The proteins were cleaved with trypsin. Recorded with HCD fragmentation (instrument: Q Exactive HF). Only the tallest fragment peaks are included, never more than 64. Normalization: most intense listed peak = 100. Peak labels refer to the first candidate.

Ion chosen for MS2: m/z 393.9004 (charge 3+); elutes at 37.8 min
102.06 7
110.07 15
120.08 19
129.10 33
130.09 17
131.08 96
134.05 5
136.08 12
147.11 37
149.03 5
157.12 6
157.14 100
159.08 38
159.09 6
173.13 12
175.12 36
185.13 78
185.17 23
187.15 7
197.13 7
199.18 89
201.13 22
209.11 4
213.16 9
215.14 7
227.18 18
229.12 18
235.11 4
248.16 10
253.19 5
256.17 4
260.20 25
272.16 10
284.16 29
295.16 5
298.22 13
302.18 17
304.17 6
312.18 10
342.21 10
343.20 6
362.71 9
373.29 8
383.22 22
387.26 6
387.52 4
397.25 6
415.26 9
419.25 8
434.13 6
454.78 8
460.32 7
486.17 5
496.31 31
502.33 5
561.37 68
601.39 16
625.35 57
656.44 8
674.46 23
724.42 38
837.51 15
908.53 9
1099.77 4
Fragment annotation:
175.12 y1 +R
312.18 y2 +H
383.22 y3 +A
496.31 y4 +L
625.35 y5 +E
724.42 y6 +V
362.71 y6^2+
837.51 y7 +L
419.25 y7^2+
454.78 y8^2+ +A
159.08 b2 +SA
272.16 b3 +L
343.20 b4 +A
295.16 y2-NH3
304.17 y5-H2O^2+
131.08 a2
256.17 int. ALA
298.22 int. LAL
342.21 int. LVE
102.06 imm(E)
110.07 imm(H)
Top candidate: SALALVELAHR, probability 99%
Calculated monoisotopic mass: 1178.6772 Da; Precursor mass error: +1.9 ppm; Share of listed intensity explained: 35%; Precursor neutral mass: 1178.679 Da; Cleavage: one end was not made by the enzyme; Stretches of unproven order: S1-A2